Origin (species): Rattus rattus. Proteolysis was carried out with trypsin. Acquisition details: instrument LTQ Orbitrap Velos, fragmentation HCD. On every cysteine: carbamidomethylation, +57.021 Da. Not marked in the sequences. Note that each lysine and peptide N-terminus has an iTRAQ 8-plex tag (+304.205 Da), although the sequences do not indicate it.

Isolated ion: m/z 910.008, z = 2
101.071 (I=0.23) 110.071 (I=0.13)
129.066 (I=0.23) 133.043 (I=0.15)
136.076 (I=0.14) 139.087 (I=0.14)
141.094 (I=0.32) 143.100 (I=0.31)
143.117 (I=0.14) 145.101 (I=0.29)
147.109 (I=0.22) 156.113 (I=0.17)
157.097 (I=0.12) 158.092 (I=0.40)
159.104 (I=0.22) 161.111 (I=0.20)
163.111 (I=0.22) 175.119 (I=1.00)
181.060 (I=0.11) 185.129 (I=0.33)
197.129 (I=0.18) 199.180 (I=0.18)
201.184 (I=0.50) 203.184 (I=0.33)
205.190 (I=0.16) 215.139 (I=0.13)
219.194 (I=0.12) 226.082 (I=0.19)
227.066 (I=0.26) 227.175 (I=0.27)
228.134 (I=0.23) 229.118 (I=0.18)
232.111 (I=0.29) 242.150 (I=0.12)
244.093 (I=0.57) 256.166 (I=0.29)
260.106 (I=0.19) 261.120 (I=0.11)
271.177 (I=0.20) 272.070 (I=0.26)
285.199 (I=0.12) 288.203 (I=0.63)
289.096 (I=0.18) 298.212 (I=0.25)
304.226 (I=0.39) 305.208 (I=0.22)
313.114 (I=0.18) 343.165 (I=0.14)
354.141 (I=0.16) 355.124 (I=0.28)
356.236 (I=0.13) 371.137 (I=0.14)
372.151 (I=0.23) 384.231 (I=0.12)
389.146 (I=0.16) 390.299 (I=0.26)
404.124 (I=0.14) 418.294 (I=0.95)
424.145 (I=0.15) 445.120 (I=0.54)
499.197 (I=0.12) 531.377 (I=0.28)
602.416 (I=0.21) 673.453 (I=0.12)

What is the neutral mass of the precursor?
Result 1818.001 Da; calc: (m/z − 1.00728) × 2.

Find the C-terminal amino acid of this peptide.
Residue: arginine (R).

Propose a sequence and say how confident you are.
LLAAVQDQCVEIR (prob. 99%)

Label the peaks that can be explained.
175.12 [y1 +R], 288.20 [y2 +I], 418.29 [b1 +L], 531.38 [b2 +L], 602.42 [b3 +A], 673.45 [b4 +A], 158.09 [y1-NH3], 271.18 [y2-NH3], 390.30 [a1], 242.15 [internal AAV], 256.17 [internal LAA], 343.17 [internal VQD], 371.14 [internal CVE-H2O], 372.15 [internal QDQ], 389.15 [internal CVE], 404.12 [internal DQC], 101.07 [immonium Q], 133.04 [immonium C(cam)], 305.21 [tag ion]

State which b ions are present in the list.
b1, b2, b3 and b4.

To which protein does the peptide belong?
NBAS subunit of NRZ tethering complex (Nbas, F1M0U5, Rattus norvegicus), residues 134 to 146.

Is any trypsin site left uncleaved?
None.